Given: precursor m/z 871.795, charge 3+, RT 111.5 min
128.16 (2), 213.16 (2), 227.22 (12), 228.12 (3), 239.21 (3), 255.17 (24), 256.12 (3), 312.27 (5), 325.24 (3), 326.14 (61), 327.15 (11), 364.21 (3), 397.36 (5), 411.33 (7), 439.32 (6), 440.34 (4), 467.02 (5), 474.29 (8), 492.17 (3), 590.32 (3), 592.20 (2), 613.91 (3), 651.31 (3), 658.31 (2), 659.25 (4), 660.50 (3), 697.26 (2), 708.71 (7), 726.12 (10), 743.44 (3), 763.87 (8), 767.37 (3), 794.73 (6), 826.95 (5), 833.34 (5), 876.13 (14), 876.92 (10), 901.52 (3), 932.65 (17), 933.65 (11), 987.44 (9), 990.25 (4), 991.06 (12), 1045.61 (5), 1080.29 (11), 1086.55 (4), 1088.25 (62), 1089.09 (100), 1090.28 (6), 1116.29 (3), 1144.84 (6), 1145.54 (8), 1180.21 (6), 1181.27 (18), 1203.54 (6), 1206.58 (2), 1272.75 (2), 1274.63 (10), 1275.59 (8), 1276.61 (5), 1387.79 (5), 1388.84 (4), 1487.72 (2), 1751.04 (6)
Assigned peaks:
mz,ion
227.22,a2
255.17,b2
326.14,b3
439.32,b4
613.91,b11++
726.12,y20+++
876.13,y16++
932.65,y17++
990.25,y18++
1045.61,y9
1088.25,y20++
1144.84,y21++
1180.21,y22++
1203.54,y11
1274.63,y12
1275.59,y12 isotope
1387.79,y13
1388.84,y13 isotope
1751.04,y16
Peptide: [Delta:H(2)C(2)]-VEALPVDLPEHIASASFETHAVVR (confidence 85%)
Modifications: an acetaldehyde adduct on the N-terminus; Matched intensity: 45%; Bonds covered: 10 of 23; From protein: Vitellogenin 6 precursor (vtg6, A0A8M1NG90); Order taken from the database: V1-E2, P5-V6, P9-H11, S14-A15, S16-R24

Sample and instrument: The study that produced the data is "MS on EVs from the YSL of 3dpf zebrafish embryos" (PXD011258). The sample analysed here came from Danio rerio. The study characterises extracellular vesicles (exosomes) in zebrafish using CD63-pHluorin as a marker. EVs from cultured zebrafish fibroblasts were profiled first. Then EVs from dissociated 3 dpf embryos expressing CD63-pHluorin in the yolk syncytial layer were enriched by GFP-trap and compared with a background pull-down from non-expressing control embryos. Sample details: material: extracellular vesicles. Enzymatic digestion was performed using trypsin. Peptides were fragmented with HCD and the spectra were recorded on LTQ Orbitrap. Expect fragment mass errors of up to 0.5 m/z.